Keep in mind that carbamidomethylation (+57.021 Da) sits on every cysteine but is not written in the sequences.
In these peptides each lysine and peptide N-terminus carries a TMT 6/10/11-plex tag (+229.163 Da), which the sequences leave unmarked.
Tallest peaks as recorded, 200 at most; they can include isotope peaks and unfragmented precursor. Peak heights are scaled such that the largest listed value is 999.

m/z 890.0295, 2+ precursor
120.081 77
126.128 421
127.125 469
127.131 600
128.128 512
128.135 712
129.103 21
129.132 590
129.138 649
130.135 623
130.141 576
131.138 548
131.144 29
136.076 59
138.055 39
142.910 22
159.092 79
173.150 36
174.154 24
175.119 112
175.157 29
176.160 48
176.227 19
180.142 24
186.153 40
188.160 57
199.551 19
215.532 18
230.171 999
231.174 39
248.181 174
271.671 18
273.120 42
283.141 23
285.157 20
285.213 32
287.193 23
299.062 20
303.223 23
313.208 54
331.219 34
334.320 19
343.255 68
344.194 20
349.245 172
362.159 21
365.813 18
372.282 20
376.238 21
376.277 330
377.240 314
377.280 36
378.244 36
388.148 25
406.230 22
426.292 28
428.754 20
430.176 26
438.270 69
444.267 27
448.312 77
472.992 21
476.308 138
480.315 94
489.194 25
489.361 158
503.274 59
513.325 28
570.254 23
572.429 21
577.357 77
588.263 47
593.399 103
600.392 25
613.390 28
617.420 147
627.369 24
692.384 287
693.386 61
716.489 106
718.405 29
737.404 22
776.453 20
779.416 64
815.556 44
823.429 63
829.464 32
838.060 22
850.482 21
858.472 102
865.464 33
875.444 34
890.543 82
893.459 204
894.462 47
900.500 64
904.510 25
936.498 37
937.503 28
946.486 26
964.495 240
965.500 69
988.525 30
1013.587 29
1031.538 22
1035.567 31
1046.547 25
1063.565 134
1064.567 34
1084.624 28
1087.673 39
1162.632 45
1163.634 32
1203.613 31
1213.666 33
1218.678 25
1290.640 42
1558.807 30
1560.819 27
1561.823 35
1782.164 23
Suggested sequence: FVTDSNAVVQLK (almost certain)
Calculated mass: 1778.0344 Da
Precursor error: +5.7 ppm
Share of listed intensity explained: 79%
Bonds covered: 11 of 11
Neutral mass: 1778.044 Da
Order taken from the database: none
Labelled peaks: {"376.28": "y1", "489.36": "y2", "617.42": "y3", "716.49": "y4", "815.56": "y5", "1087.67": "y8", "377.24": "b1", "476.31": "b2", "577.36": "b3", "692.38": "b4", "779.42": "b5", "893.46": "b6", "964.50": "b7", "1063.57": "b8", "1162.63": "b9", "600.39": "y3-NH3", "875.44": "b6-H2O", "946.49": "b7-H2O", "1046.55": "b8-NH3", "349.25": "a1", "448.31": "a2", "865.46": "a6", "936.50": "a7", "1035.57": "a8", "273.12": "internal SNA", "285.16": "internal NAV", "388.15": "internal DSNA", "120.08": "imm(F)", "230.17": "tag ion", "126.13": "reporter ion", "127.13": "reporter ion", "127.13": "reporter ion", "128.13": "reporter ion", "128.14": "reporter ion", "129.13": "reporter ion", "129.14": "reporter ion", "130.14": "reporter ion", "130.14": "reporter ion", "131.14": "reporter ion", "131.14": "reporter ion", "231.17": "tag ion iso1", "377.28": "y1 iso1", "378.24": "b1 iso1", "693.39": "b4 iso1", "894.46": "b6 iso1", "937.50": "a7 iso1", "965.50": "b7 iso1", "1064.57": "b8 iso1", "1163.63": "b9 iso1"}

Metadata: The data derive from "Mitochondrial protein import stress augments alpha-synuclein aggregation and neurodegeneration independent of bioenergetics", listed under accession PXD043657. The sample was taken from Mus musculus. Sample conditions: material: spinal cord, Triton X-100 insoluble fraction; extract: 0.5% Triton X-100 insoluble fraction. Enzyme used for proteolysis: trypsin. For these measurements the instrument was Orbitrap Fusion Lumos.